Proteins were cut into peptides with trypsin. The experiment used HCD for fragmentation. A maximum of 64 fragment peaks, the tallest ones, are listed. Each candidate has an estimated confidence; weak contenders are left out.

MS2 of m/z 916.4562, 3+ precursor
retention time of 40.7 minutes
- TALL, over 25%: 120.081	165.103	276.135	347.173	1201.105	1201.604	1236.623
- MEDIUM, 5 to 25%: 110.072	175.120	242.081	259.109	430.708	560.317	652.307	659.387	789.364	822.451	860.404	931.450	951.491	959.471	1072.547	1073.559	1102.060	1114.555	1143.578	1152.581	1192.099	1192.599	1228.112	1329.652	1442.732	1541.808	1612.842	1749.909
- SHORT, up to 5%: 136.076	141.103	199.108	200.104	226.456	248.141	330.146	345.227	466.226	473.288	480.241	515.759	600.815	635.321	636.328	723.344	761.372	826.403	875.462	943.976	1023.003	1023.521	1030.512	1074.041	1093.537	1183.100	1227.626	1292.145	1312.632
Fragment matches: 175.120 (y1 +R); 345.227 (y3 +GL); 473.288 (y4 +Q); 560.317 (y5 +S); 659.387 (y6 +V); 822.451 (y7 +Y); 951.491 (y8 +E); 1114.555 (y9 +Y); 1201.604 (y10 +S); 1329.652 (y11 +Q); 1442.732 (y12 +L); 1541.808 (y13 +V); 1612.842 (y14 +A); 1749.909 (y15 +H); 875.462 (y15^2+); 943.976 (y16^2+ +H); 1073.559 (y19^2+ +TGT); 1102.060 (y20^2+ +G); 1152.581 (y21^2+ +T); 1201.105 (y22^2+ +P); 1236.623 (y23^2+ +A); 276.135 (b2 +FQ); 347.173 (b3 +A); 1312.632 (y11-17); 1093.537 (y20-17^2+); 1143.578 (y21-18^2+); 1192.099 (y22-18^2+); 1192.599 (y22-17^2+); 1227.626 (y23-18^2+); 1228.112 (y23-17^2+); 1292.145 (y24-17^2+); 259.109 (b2-17); 330.146 (b3-17); 248.141 (a2); 199.108 (int(PT)); 200.104 (int(QA)); 110.072 (Imm-H); 120.081 (Imm-F); 136.076 (Imm-Y)
Sequence: FQAPTGTGTHHAVLQSYEYVSQGLR
How sure: confident, 99%
Molecular formula: C122H183N35O38
Calculated monoisotopic mass: 2746.3463 Da
Matched intensity: 81%
Bonds covered: 20 of 24
Measured neutral mass: 2746.347 Da
Peptide ends: one end was not made by the enzyme
Residues the ladder does not order: F1-Q2, T7-T9, G23-L24